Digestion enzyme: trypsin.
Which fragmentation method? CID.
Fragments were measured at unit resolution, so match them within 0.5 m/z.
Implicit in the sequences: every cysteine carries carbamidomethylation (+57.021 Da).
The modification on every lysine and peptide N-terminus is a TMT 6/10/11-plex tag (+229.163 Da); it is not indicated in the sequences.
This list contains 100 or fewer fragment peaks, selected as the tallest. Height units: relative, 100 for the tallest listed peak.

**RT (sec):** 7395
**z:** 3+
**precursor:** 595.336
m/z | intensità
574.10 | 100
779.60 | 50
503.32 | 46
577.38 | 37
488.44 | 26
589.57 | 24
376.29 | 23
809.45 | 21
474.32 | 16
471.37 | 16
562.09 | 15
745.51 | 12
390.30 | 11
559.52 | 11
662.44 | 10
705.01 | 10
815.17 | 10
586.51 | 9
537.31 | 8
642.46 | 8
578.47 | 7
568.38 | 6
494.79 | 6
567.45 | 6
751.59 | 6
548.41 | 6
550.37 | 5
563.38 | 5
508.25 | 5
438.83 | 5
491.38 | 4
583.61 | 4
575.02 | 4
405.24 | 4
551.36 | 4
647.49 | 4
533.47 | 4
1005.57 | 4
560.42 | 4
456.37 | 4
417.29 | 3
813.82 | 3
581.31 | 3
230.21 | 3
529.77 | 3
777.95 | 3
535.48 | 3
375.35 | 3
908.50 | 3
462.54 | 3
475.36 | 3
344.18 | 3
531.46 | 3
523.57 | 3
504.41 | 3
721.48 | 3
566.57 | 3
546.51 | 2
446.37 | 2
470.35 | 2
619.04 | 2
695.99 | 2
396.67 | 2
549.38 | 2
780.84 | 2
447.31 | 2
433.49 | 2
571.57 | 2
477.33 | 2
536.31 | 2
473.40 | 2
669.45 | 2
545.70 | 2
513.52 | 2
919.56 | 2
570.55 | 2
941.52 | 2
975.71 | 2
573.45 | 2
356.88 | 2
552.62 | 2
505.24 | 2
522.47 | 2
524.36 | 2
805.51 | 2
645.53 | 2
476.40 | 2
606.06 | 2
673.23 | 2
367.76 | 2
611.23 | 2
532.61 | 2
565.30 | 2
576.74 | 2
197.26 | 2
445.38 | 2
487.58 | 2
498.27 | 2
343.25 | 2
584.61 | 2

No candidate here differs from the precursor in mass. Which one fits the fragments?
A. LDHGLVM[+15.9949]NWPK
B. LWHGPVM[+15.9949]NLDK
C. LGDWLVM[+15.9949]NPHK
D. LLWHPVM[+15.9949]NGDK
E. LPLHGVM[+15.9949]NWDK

D, sequence LLWHPVM[+15.9949]NGDK.

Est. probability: 99%
Peak identities: {"779.60": "b4", "503.32": "y7++", "488.44": "b6++", "589.57": "prec-H2O+++", "376.29": "y1", "809.45": "y5", "474.32": "y2-NH3", "562.09": "b7++", "390.30": "b4++", "662.44": "y4", "705.01": "b10++", "642.46": "b3", "548.41": "y3", "438.83": "b5++", "491.38": "y2", "405.24": "y5++", "1005.57": "y7", "456.37": "b2", "908.50": "y6", "475.36": "y2-NH3 iso1", "721.48": "y10++", "549.38": "y3 iso1", "975.71": "b6"}